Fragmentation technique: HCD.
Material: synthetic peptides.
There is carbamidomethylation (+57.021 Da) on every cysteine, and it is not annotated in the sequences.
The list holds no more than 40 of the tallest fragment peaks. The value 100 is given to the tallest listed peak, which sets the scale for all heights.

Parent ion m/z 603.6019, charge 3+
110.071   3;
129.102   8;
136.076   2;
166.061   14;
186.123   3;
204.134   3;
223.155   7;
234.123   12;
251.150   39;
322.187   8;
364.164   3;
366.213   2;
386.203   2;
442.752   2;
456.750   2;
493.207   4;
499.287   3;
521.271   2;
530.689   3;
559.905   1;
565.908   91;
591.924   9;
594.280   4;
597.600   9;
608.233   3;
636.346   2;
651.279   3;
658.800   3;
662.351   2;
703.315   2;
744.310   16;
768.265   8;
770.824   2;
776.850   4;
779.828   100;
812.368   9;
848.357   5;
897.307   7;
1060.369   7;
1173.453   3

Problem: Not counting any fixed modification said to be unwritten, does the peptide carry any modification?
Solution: None.

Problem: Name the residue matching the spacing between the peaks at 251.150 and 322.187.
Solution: The residue mass of alanine (A) is 71.037, which matches the gap of 71.037.

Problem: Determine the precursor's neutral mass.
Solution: Multiplying (m/z − 1.00728) by 3 gives a neutral mass of 1807.784 Da.

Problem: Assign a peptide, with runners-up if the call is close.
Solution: IHAGEKLYECDECGK
Probability correct: 0.99

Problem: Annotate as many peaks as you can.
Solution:
110.071 → immonium H
129.102 → y1-H2O
136.076 → immonium Y
186.123 → y2-H2O
204.134 → y2
223.155 → a2
251.150 → b2
322.187 → b3
364.164 → y3
366.213 → b7-H2O^2
386.203 → internal AGEK
456.750 → b8^2
493.207 → y4
521.271 → b9^2
530.689 → y8^2
565.908 → y14^3
597.600 → precursor-H2O^3
608.233 → y5
636.346 → b6
651.279 → y10^2
658.800 → b11^2
744.310 → y12^2
768.265 → y6
770.824 → y13-H2O^2
779.828 → y13^2
848.357 → y14^2
897.307 → y7
1060.369 → y8
1173.453 → y9